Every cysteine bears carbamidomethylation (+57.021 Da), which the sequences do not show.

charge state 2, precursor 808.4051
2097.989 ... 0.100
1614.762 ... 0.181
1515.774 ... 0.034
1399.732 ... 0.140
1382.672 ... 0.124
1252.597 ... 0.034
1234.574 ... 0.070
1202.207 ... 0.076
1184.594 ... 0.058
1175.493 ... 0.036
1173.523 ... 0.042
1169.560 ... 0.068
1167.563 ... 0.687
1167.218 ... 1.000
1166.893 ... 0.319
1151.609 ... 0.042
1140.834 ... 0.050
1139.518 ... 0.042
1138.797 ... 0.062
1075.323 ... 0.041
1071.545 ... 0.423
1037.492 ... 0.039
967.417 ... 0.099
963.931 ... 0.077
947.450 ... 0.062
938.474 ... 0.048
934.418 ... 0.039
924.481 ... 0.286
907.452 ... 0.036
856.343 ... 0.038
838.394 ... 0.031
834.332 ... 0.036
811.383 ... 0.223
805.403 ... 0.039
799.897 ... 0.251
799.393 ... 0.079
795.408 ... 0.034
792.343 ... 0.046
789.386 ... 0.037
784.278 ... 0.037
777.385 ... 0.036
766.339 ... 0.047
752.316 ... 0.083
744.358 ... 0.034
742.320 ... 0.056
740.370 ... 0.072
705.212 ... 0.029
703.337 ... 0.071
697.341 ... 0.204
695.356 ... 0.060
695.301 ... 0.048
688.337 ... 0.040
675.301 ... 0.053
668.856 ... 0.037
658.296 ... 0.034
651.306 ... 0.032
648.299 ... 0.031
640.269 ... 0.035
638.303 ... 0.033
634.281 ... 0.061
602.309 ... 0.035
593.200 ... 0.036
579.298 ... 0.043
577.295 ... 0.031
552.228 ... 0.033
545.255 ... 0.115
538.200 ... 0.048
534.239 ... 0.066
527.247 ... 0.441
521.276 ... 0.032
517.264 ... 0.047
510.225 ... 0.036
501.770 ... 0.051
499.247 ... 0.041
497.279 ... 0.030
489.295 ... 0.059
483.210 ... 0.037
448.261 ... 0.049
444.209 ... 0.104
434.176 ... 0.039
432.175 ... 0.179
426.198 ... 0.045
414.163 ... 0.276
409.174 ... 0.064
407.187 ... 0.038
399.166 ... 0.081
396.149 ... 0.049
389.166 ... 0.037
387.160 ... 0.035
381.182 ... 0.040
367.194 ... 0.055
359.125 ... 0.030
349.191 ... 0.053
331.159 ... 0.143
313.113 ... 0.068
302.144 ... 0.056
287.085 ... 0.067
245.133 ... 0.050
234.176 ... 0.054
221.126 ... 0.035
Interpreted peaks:
y(6)	697.34
y(7) +N	811.38
y(8) +L	924.48
y(9) +F	1071.55
y(12) +NTL	1399.73
b(4)	432.18
b(5) +L	545.26
b(7) +FL	805.40
b(10) +NYS	1169.56
y(3)-NH3	331.16
y(5)-NH3	517.26
y(8)-NH3	907.45
y(12)-NH3	1382.67
b(3)-H2O	313.11
b(4)-H2O	414.16
b(5)-H2O	527.25
b(6)-NH3	675.30
parent-H2O 2+	799.39
parent-NH3 2+	799.90
int. DNTL	444.21
Rank 1: TDNTLFLNYSVSNK [0.99]
Modifications: none
Elemental formula: C71H110N18O25
Calculated monoisotopic mass: 1614.7890 Da
Taxon: Flavobacterium johnsoniae
Stretches of unproven order: T1-D2, N3-T4, Y9-S10, V11-K14

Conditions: The sample derives from Flavobacterium johnsoniae. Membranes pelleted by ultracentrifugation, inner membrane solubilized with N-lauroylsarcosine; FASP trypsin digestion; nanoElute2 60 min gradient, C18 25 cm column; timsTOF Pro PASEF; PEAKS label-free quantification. Digested with trypsin. Measurements were performed with timsTOF Pro as the instrument.